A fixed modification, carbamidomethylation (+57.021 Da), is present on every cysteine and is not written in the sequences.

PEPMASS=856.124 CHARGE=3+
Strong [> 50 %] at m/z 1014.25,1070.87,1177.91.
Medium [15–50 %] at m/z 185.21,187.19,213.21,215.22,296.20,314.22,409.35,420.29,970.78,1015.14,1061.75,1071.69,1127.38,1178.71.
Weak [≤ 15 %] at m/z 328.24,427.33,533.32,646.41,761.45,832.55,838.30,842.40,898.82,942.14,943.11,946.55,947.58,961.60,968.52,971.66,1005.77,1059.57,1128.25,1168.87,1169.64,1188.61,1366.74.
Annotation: a2 (185.21); b2 (213.21); b3-H2O (296.20); b3 (314.22); b4-H2O (409.35); y4 (420.29); b4 (427.33); y5 (533.32); y6 (646.41); y7 (761.45); y8 (832.55); y16++ (842.40); y17++ (898.82); y18++ (942.14); y9 (946.55); y9 M+1 (947.58); y19++ (970.78); y20++ (1014.25); y10 (1059.57); y21-H2O++ (1061.75); y21++ (1070.87); y22++ (1127.38); y23-H2O++ (1168.87); y23++ (1177.91); y13 (1366.74)
Rank 1: LVTLLSGSLTSQGVELNADILGTDK plus a sodium ion in place of a proton (+21.982 Da), site not determined
Confidence: good, 90%

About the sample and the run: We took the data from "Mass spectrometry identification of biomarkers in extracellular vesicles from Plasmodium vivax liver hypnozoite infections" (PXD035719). Conditions of this sample: material: plasma extracellular vesicles. Peptides were produced with trypsin as the protease. The instrument was Orbitrap Fusion Lumos, and the fragmentation method was HCD. Fragments were measured at unit resolution, so match them within 0.5 m/z.